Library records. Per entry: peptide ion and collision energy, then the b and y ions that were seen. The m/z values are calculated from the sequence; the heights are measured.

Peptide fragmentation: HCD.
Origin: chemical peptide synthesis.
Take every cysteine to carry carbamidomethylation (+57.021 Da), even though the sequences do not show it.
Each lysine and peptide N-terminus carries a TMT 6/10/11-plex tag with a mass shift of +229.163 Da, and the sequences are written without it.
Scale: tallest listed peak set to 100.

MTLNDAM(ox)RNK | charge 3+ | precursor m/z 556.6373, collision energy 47
323.71/21 y3(2+)
361.21/77 b1
376.28/63 y1
397.23/2 y4(2+)
432.75/2 y5(2+)
462.26/100 b2
490.32/72 y2
575.34/52 b3
689.39/40 b4
804.41/87 b5
875.45/17 b6

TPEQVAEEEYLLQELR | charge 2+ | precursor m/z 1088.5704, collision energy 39
175.12/32 y1
288.20/37 y2
331.22/100 b1
417.25/7 y3
545.30/9 y4
557.31/21 b3
658.39/11 y5
685.37/27 b4
771.47/8 y6
784.44/20 b5
855.48/14 b6
923.47/1 y15(2+)
934.54/20 y7
984.52/10 b7
1063.58/15 y8
1113.56/7 b8
1192.62/14 y9
1242.61/13 b9
1321.66/10 y10
1392.70/27 y11
1405.67/7 b10
1491.77/12 y12
1518.75/4 b11
1619.83/5 y13
1631.84/1 b12
1748.87/2 y14
1845.92/16 y15

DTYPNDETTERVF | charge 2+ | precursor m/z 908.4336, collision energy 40
166.09/4 y1
345.20/100 b1
421.26/30 y3
446.24/95 b2
550.30/7 y4
609.31/98 b3
651.35/7 y5
752.39/24 y6
776.36/9 b11(2+)
820.40/15 b5
881.44/62 y7
935.43/37 b6
996.46/9 y8
1064.47/13 b7
1110.51/5 y9
1165.52/7 b8
1207.56/35 y10
1370.62/7 y11
1471.67/19 y12

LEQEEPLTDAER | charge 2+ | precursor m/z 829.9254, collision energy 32
175.12/53 y1
304.16/3 y2
343.25/33 b1
375.20/100 y3
472.30/38 b2
490.23/6 y4
591.27/5 y5
600.36/19 b3
704.36/2 y6
729.40/33 b4
801.41/60 y7
858.44/84 b5
930.45/19 y8
955.49/5 b6
1059.50/11 y9
1068.58/14 b7
1187.55/17 y10
1284.65/38 b9
1316.60/25 y11
1355.69/5 b10
1484.73/14 b11

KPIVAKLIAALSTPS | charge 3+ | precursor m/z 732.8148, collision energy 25
203.10/100 y2
304.15/16 y3
391.18/3 y4
504.27/2 y5
575.30/2 y6
646.34/2 y7
719.51/3 b7(2+)
776.05/8 b8(2+)
811.57/8 b9(2+)
847.09/10 b10(2+)
903.63/20 b11(2+)
947.15/20 b12(2+)
997.67/51 b13(2+)

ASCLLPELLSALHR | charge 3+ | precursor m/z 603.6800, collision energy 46
175.12/25 y1
301.21/11 b1
312.18/6 y2
388.24/20 b2
425.26/5 y3
496.30/7 y4
548.27/100 b3
583.33/21 y5
661.35/47 b4
696.42/15 y6
774.44/17 b5
809.50/14 y7
938.54/8 y8
1000.53/3 b7
1035.59/18 y9

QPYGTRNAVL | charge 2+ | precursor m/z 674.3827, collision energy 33
132.10/1 y1
231.17/4 y2
358.23/100 b1
455.28/1 b2
466.76/10 b6(2+)
495.77/2 y9(2+)
523.78/7 b7(2+)
559.30/12 b8(2+)
572.35/1 y5
608.84/32 b9(2+)
618.34/35 b3
675.37/11 b4
730.42/3 y7
776.41/2 b5
893.48/2 y8
990.54/52 y9

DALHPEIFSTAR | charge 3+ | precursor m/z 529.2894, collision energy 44
175.12/25 y1
246.16/4 y2
333.69/9 b4(2+)
345.20/44 b1
347.20/3 y3
416.23/100 b2
434.24/11 y4
446.74/6 b6(2+)
529.32/70 b3
581.30/20 y5
666.38/9 b4
694.39/18 y6
823.43/13 y7
920.48/9 y8

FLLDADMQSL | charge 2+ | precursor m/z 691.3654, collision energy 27
132.10/7 y1
219.13/31 y2
347.19/8 y3
377.24/2 b1
478.23/2 y4
490.32/6 b2
603.41/14 b3
718.43/18 b4
789.47/15 b5
904.50/100 b6
1035.54/41 b7
1163.60/23 b8